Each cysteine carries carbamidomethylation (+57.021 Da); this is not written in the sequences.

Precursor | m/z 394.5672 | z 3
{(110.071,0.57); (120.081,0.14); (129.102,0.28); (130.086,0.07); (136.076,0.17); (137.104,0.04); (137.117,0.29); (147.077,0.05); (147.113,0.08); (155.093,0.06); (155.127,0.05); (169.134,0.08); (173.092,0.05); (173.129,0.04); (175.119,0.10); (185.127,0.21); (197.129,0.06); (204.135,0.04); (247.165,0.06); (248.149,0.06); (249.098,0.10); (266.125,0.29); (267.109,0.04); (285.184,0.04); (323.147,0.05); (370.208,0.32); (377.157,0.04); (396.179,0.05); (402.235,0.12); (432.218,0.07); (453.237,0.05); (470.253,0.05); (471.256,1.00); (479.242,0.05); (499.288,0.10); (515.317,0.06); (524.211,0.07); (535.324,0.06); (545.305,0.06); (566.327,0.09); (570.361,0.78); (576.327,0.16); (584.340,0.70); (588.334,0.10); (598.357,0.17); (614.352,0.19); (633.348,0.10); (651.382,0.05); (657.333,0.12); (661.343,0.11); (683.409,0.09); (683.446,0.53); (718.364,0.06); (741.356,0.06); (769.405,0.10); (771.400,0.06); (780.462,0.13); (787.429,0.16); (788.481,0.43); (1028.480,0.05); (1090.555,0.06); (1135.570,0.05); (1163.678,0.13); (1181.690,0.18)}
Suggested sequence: HQK[Label:13C(6)15N(2)]PVLTGQR[Label:13C(6)15N(4)] [very strong, 99%]
Modified residues: a heavy SILAC label on K3 and a heavy SILAC label on R10
Elemental formula: C38[13C]12H86N12[15N]6O14
Calculated mass: 1180.6796 Da
Mass error: +0.2 ppm
Share of listed intensity explained: 51%
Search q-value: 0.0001
Protein's organism: Homo sapiens
Residues whose order the peaks leave open: H1-Q2, G8-Q9
Peak annotations:
{(110.071,0.57) = H immonium; (120.081,0.14) = ?; (129.102,0.28) = ?; (130.086,0.07) = ?; (136.076,0.17) = ?; (137.104,0.04) = ?; (137.117,0.29) = ?; (147.077,0.05) = ?; (147.113,0.08) = ?; (155.093,0.06) = ?; (155.127,0.05) = ?; (169.134,0.08) = int. PV-CO; (173.092,0.05) = ?; (173.129,0.04) = ?; (175.119,0.10) = ?; (185.127,0.21) = y1+; (197.129,0.06) = int. PV; (204.135,0.04) = ?; (247.165,0.06) = ?; (248.149,0.06) = ?; (249.098,0.10) = b2-NH3+; (266.125,0.29) = b2+; (267.109,0.04) = ?; (285.184,0.04) = ?; (323.147,0.05) = ?; (370.208,0.32) = y3+; (377.157,0.04) = ?; (396.179,0.05) = ?; (402.235,0.12) = b3+; (432.218,0.07) = ?; (453.237,0.05) = ?; (470.253,0.05) = ?; (471.256,1.00) = y4+; (479.242,0.05) = ?; (499.288,0.10) = b4+; (515.317,0.06) = ?; (524.211,0.07) = ?; (535.324,0.06) = ?; (545.305,0.06) = ?; (566.327,0.09) = y5-H2O+; (570.361,0.78) = a5+; (576.327,0.16) = ?; (584.340,0.70) = y5+; (588.334,0.10) = ?; (598.357,0.17) = b5+; (614.352,0.19) = ?; (633.348,0.10) = ?; (651.382,0.05) = ?; (657.333,0.12) = ?; (661.343,0.11) = ?; (683.409,0.09) = y6+; (683.446,0.53) = ?; (718.364,0.06) = ?; (741.356,0.06) = ?; (769.405,0.10) = ?; (771.400,0.06) = ?; (780.462,0.13) = y7+; (787.429,0.16) = ?; (788.481,0.43) = ?; (1028.480,0.05) = ?; (1090.555,0.06) = ?; (1135.570,0.05) = ?; (1163.678,0.13) = ?; (1181.690,0.18) = prec+}

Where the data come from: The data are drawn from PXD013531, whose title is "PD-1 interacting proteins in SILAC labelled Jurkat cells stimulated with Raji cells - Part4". Biological source: Homo sapiens. Sample conditions: strain: Jurkat T cells with heavy-labelled Raji B cells; material: PD-1-OST affinity-purified complexes from cell lysate; extract: Strep-Tactin affinity purification. The digestion used trypsin. Measured on Orbitrap Fusion Lumos. Charge deconvolution was applied to those fragments whose charge was readable.